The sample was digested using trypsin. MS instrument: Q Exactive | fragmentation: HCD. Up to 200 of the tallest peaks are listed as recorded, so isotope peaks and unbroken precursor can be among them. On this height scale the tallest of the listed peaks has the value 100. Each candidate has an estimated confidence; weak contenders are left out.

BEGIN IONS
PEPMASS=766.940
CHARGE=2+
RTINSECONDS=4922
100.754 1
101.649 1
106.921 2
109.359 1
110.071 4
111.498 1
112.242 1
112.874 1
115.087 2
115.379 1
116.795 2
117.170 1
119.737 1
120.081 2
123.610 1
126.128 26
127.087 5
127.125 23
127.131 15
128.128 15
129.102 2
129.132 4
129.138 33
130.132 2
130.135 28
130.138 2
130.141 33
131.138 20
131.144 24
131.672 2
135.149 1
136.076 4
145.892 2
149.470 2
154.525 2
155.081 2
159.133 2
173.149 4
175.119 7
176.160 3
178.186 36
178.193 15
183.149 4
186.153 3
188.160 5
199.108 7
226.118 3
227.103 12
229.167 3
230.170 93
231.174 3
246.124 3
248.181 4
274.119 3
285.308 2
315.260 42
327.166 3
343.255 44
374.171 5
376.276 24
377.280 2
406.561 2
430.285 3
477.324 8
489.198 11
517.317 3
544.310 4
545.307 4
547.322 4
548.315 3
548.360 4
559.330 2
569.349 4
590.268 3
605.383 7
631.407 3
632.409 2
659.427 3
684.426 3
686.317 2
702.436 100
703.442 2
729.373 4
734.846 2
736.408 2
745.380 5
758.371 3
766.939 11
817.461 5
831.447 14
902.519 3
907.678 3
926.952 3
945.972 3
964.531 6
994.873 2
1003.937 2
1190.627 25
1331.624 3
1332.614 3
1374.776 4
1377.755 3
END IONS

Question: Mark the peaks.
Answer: 376.276 is y1, 477.324 is y2, 548.360 is y3, 605.383 is y4, 702.436 is y5, 817.461 is y6, 964.531 is y7, 1190.627 is y9, 343.255 is b1, 569.349 is b3, 831.447 is b5, 684.426 is y5-H2O, 315.260 is a1, 766.939 is p^2, 127.087 is PG-CO internal, 155.081 is PG internal, 199.108 is PE-CO internal, 226.118 is PGA internal, 227.103 is PE internal, 327.166 is PGAT internal, 374.171 is PEF internal, 489.198 is PEFD internal, 120.081 is imm. F, 230.170 is cleaved tag, 126.128 is tag reporter, 127.125 is tag reporter, 127.131 is tag reporter, 128.128 is tag reporter, 129.132 is tag reporter, 129.138 is tag reporter, 130.132 is tag reporter, 130.135 is tag reporter, 130.138 is tag reporter, 130.141 is tag reporter, 131.138 is tag reporter, 131.144 is tag reporter, 231.174 is cleaved tag isotope, 377.280 is y1 isotope, 703.442 is y5 isotope

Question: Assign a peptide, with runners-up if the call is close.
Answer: (tmt)-IPEFDPGATK(tmt)
Certainty: firm

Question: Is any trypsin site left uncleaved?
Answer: Zero.

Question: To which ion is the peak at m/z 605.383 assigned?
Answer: For m/z 605.383, the assignment is y4: the last 4 residues (GATK), charge 1+.

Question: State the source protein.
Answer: REST corepressor 3 (RCOR3, Q9P2K3), residues 11 to 20.

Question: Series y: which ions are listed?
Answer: y1, y2, y3, y4, y5, y6, y7 and y9.